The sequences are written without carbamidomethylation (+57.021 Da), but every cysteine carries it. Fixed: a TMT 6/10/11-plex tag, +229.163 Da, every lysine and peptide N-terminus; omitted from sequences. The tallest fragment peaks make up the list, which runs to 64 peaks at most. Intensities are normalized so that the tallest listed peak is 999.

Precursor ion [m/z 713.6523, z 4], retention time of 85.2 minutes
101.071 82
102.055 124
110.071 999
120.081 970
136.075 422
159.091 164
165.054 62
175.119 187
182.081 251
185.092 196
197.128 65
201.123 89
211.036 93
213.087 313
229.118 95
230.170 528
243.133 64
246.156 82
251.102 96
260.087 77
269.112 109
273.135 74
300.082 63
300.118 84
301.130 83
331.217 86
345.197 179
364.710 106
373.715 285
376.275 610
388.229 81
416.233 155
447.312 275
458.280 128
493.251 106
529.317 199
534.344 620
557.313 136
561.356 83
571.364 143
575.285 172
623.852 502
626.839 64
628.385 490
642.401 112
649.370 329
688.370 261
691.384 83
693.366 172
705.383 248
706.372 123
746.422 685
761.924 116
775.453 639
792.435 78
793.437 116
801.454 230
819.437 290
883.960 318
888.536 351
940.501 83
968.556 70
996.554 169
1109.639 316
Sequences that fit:
1) DILATN(-nh3)GVIHYIDELLIPDSAK | moderate
Explained peaks: imm E at 102.055; imm H at 110.071; imm Y at 136.075; internal PD-CO at 185.092; internal ID-CO at 201.123; internal PD at 213.087; internal ID at 229.118; tag ion at 230.170; internal EL at 243.133; internal HY-CO at 273.135; internal PDS at 300.118; internal HY at 301.130; b1 at 345.197; y5-H2O++ at 364.710; y5++ at 373.715; y1 at 376.275; y2 at 447.312; b2 at 458.280; y3 at 534.344; b3 at 571.364; b10++ at 623.852; b4 at 642.401; y4 at 649.370; b11++ at 705.383; y5 at 746.422; b12++ at 761.924; b13++ at 819.437; b14++ at 883.960; b15++ at 940.501; a8 at 968.556; b8 at 996.554; b9 at 1109.639

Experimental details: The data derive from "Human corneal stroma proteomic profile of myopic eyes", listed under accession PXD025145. The sample was sourced from Homo sapiens. Sample details: run type: fraction series; material: corneal stroma tissue (surgical lenticule); clinical group: myopia; tmt channels: low myopia (3 pools) and high myopia (3 pools); fraction: fraction 5. Enzymatic digestion was performed using trypsin. MS instrument: Q Exactive | fragmentation: HCD.